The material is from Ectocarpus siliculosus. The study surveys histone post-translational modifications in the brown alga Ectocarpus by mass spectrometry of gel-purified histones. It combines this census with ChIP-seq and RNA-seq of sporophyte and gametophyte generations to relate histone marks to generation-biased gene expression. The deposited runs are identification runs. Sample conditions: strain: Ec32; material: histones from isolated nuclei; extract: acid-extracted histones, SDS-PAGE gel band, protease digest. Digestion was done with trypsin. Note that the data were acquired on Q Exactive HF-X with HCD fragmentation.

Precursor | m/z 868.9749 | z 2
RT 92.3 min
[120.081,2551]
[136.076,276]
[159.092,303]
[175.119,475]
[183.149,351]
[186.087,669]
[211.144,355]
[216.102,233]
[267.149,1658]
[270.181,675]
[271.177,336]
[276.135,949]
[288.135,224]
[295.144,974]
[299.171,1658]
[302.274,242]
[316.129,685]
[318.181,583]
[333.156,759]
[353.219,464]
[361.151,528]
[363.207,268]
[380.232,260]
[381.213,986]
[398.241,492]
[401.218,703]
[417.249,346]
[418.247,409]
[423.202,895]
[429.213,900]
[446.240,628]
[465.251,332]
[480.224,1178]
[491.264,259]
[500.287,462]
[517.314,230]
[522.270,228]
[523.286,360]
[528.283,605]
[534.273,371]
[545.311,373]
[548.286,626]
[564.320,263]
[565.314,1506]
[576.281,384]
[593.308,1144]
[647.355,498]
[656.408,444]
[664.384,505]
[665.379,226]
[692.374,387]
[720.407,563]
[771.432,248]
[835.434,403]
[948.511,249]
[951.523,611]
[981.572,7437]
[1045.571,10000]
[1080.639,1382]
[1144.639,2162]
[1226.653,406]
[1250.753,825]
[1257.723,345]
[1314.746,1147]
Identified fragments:
m/z 175.119: y1
m/z 522.270: y4
m/z 720.407: y6
m/z 835.434: y7
m/z 948.511: y8
m/z 1045.571: y9
m/z 523.286: y9(2+)
m/z 1144.639: y10
m/z 1257.723: y11
m/z 1314.746: y12
m/z 295.144: b2
m/z 423.202: b3
m/z 480.224: b4
m/z 593.308: b5
m/z 692.374: b6
m/z 656.408: y6-64
m/z 771.432: y7-64
m/z 981.572: y9-64
m/z 1080.639: y10-64
m/z 1250.753: y12-64
m/z 576.281: b5-17
m/z 267.149: a2
m/z 565.314: a5
m/z 664.384: a6
m/z 183.149: int PL-28
m/z 186.087: int QG
m/z 211.144: int PL
m/z 270.181: int GLV
m/z 276.135: int FQ
m/z 299.171: int QGL
m/z 333.156: int FQG
m/z 398.241: int QGLV
m/z 446.240: int FQGL
m/z 120.081: immonium F
Best hit: FFQGLVPLDVVM(ox)VTR
Probability correct: 99%
Calculated mass: 1735.9331 Da
Intensity explained: 77%
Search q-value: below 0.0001
Organism: Ectocarpus siliculosus